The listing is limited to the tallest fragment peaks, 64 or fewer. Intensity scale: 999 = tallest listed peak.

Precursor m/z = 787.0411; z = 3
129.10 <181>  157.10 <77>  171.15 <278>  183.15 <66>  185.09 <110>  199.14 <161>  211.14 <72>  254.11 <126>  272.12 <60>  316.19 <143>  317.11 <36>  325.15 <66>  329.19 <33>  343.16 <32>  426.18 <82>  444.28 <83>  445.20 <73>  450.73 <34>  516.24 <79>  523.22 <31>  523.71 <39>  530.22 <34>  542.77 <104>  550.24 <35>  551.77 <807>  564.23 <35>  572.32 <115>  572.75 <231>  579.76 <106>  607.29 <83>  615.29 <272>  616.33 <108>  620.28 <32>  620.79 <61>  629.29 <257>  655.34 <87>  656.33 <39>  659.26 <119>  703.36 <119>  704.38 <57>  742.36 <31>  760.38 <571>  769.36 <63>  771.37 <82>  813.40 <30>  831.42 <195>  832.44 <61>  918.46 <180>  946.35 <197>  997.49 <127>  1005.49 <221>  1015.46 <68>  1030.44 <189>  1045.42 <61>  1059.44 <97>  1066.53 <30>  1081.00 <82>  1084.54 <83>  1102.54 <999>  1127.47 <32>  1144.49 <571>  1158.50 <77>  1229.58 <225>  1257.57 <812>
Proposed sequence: VVGDREN[Deamidated]GSDNLPSSAGSGDKPLS
Confidence in the match: 99%
Calculated monoisotopic mass: 2358.0935 Da
Matched intensity: 75%
Backbone bonds with an ion: 14 of 23
Protein: Tumor protein D54 (TPD52L2, O43399)
Taxon: Homo sapiens
Fragment matches:
internal VG-CO: 129.10
internal VG: 157.10
a2: 171.15
internal LP-CO: 183.15
internal PS: 185.09
b2: 199.14
internal LP: 211.14
internal VGD: 272.12
y3: 316.19
internal SDN: 317.11
internal DNL: 343.16
y4: 444.28
y10-H2O²⁺: 450.73
y12-H2O²⁺: 542.77
y12²⁺: 551.77
b11-NH3²⁺: 564.23
b11²⁺: 572.75
y6: 616.33
b12-H2O²⁺: 620.28
b12²⁺: 629.29
b6: 656.33
y7: 703.36
y8: 760.38
b7: 771.37
y9-H2O: 813.40
y9: 831.42
y10: 918.46
y11: 1005.49
b10: 1030.44
y22²⁺: 1081.00
y12: 1102.54
b11-NH3: 1127.47
b11: 1144.49
a12: 1229.58
b12: 1257.57

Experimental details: Organism of origin: Homo sapiens. For these spectra the fragmentation method was HCD.